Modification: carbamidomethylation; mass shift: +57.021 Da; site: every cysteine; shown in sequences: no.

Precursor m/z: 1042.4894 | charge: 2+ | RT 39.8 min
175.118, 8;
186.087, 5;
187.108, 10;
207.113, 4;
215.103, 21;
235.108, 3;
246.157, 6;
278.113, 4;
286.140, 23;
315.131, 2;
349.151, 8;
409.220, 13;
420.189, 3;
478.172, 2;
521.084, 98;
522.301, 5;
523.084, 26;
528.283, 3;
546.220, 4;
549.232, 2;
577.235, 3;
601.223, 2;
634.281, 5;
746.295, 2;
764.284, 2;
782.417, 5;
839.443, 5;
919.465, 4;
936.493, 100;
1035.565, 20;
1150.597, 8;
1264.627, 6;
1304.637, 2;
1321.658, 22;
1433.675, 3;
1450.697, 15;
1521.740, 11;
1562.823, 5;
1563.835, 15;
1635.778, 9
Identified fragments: {"175.118": "y1 +R", "246.157": "y2 +A", "409.220": "y3 +Y", "522.301": "y4 +I", "782.417": "y6 +PY", "839.443": "y7 +G", "936.493": "y8 +P", "1035.565": "y9 +V", "1150.597": "y10 +D", "1264.627": "y11 +N", "1321.658": "y12 +G", "1450.697": "y13 +E", "1521.740": "y14 +A", "1635.778": "y15 +N", "215.103": "b2 +DV", "286.140": "b3 +A", "634.281": "b6 +YNA", "919.465": "y8-NH3", "1304.637": "y12-NH3", "1433.675": "y13-NH3", "546.220": "b5-NH3", "746.295": "b7-NH3", "187.108": "a2", "186.087": "NA internal", "207.113": "AY-CO internal", "235.108": "AY internal", "278.113": "YN internal", "315.131": "NAE internal", "349.151": "AYN internal", "420.189": "AYNA internal", "528.283": "PGPYI internal"}
Call: DVAYNAEGNDVPGPYIYAR 0.99
Mods: none | Chemical formula: C93H134N24O31 | Calculated monoisotopic mass: 2082.9647 Da | Intensity explained: 69% | Bond coverage: 16 of 18 | Source protein: Lipoprotein (MXAN_3103, Q1D7R7) | Residues: 96-114 | Organism: Myxococcus xanthus | Order taken from the database: D1-V2, P14-Y15

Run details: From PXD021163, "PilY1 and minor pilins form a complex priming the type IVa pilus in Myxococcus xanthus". Source species: Myxococcus xanthus DK 1622. Sample conditions: strain: DK1622 derivative. The proteins underwent trypsin digestion. Acquisition instrument: Q Exactive.